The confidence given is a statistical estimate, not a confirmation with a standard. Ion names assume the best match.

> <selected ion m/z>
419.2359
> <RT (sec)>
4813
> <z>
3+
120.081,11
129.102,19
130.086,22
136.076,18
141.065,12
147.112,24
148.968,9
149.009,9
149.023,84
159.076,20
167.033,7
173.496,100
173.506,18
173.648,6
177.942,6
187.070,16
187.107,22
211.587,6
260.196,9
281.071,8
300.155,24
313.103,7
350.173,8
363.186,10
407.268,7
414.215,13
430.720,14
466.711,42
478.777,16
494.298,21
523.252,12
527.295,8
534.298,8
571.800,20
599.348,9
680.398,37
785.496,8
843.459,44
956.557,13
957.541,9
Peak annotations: y1 147.112 | y2 260.196 | y3 407.268 | y4 494.298 | y5 680.398 | y6 843.459 | y7 956.557 | y7++ 478.777 | y9++ 571.800 | b3 300.155 | y1-H2O 129.102 | y1-NH3 130.086 | y8-H2O++ 534.298 | immonium F 120.081 | immonium Y 136.076
Possible identities: {"LGELYK[Carboxymethyl]SFIK": 0.75}

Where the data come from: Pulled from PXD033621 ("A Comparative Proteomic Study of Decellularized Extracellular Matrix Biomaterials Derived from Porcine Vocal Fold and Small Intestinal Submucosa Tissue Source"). Species of origin: Sus scrofa. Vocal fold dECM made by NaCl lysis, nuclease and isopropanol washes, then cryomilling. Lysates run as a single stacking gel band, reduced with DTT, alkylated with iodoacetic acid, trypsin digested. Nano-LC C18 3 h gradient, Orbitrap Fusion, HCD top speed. Conditions of this sample: material: vocal fold; treatment: decellularized. Enzyme used for proteolysis: trypsin. Instrument used: Orbitrap Fusion.